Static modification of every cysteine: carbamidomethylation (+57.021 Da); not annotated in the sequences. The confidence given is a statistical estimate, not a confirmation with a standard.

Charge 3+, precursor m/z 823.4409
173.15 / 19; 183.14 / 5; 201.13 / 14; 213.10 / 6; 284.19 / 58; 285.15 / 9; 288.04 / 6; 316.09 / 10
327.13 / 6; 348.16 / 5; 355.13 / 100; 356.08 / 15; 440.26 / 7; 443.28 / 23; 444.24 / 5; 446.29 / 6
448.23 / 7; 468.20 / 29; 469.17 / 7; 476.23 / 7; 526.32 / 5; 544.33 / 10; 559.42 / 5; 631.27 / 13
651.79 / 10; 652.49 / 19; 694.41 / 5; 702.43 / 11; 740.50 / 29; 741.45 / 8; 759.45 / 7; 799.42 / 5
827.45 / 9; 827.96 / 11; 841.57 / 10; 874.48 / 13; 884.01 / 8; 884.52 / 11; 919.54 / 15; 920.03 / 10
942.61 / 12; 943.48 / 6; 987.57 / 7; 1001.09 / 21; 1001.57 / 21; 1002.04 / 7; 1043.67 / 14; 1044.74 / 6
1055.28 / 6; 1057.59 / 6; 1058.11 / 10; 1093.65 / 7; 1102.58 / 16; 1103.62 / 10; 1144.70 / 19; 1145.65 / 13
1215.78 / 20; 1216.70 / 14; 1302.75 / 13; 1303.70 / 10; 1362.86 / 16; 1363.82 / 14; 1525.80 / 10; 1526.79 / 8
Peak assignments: 443.28 -> y_4, 544.33 -> y_5 +T, 740.50 -> y_7 +PV, 841.57 -> y_8 +T, 942.61 -> y_9 +T, 1043.67 -> y_10 +T, 1144.70 -> y_11 +T, 1215.78 -> y_12 +A, 1362.86 -> y_13 +F, 1525.80 -> y_14 +Y, 827.45 -> y_16++ +GA, 884.01 -> y_17++ +L, 919.54 -> y_18++ +A, 1001.09 -> y_19++ +Y, 1057.59 -> y_20++ +L, 284.19 -> b_3 +(+26.02)-AGE, 355.13 -> b_4 +A, 468.20 -> b_5 +L, 631.27 -> b_6 +Y, 702.43 -> b_7 +A, 526.32 -> y_5-H2O, 327.13 -> a_4, 440.26 -> a_5, 356.08 -> b_4 13C, 444.24 -> y_4 13C, 469.17 -> b_5 13C, 741.45 -> y_7 13C, 1044.74 -> y_10 13C, 1145.65 -> y_11 13C, 1216.70 -> y_12 13C, 1363.82 -> y_13 13C
Putative IDs:
  (+26.02)-AGEALYALGAYFATTTTPVTPAKK (90%)
Modified residues: an acetaldehyde adduct on the N-terminus; Theoretical neutral mass: 2467.2999 Da; Precursor error: +0.4 ppm; Bond coverage: 16 of 23; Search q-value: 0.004; Neutral mass: 2467.301 Da; Order taken from the database: A1-E3, G9-A10, P18-V19, P21-K24

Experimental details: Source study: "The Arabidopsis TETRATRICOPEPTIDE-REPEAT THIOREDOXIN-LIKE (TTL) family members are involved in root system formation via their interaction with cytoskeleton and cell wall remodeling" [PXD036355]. Sample organism: Arabidopsis thaliana. Experimental condition: material: seedlings (2-week-old); extract: anti-GFP immunoprecipitate. Protease for the digest: trypsin. Data were collected on Orbitrap Fusion. Fragments were measured at unit resolution, so match them within 0.5 m/z.